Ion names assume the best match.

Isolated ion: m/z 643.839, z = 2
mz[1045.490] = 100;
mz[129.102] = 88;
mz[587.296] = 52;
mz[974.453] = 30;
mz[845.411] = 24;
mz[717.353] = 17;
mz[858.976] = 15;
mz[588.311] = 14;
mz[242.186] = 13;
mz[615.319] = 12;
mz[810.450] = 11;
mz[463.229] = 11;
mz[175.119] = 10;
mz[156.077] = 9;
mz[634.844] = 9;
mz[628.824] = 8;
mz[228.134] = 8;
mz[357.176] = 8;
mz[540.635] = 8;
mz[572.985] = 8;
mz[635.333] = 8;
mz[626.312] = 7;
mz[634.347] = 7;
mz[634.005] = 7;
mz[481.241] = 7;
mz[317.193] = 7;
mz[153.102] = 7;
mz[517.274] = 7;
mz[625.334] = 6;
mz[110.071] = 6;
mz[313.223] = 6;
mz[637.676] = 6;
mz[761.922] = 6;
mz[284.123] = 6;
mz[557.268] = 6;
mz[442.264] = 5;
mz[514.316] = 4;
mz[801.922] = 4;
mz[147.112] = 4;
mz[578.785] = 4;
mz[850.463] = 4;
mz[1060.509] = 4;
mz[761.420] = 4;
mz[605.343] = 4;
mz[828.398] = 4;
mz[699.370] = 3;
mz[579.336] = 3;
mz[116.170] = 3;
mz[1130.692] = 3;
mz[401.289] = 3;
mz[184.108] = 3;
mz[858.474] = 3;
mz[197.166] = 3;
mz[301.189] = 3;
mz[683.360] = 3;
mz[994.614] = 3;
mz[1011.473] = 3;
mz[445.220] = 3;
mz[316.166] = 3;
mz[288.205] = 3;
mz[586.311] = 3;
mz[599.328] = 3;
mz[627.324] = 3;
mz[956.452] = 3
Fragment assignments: y1+ +R 175.119; y3+ +AA 317.193; y5+ +AE 517.274; y6+ +A 588.311; y7+ +E 717.353; y8+ +Q 845.411; y9+ +E 974.453; y10+ +A 1045.490; y11++ +K 587.296; b2+ +IK 242.186; b3+ +A 313.223; b4+ +E 442.264; b6+ +QE 699.370; y11-NH3++ 578.785
Rank 1: IKAEQEAAEAAR [0.99]
Modified residues: none
Chemical formula: C53H91N17O20
Share of listed intensity explained: 45%
Cleavages seen: 9 of 11
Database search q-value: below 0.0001
Taxon: Akkermansia muciniphila

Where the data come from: The sample material stems from Akkermansia muciniphila ATCC BAA-835. The sample: strain: MucT (ATCC BAA-835); material: cells; medium: basal medium; treatment: vehicle control; time: 21 h. Proteolysis was carried out with trypsin. Mass spectrometer Orbitrap Exploris 480, fragmentation HCD.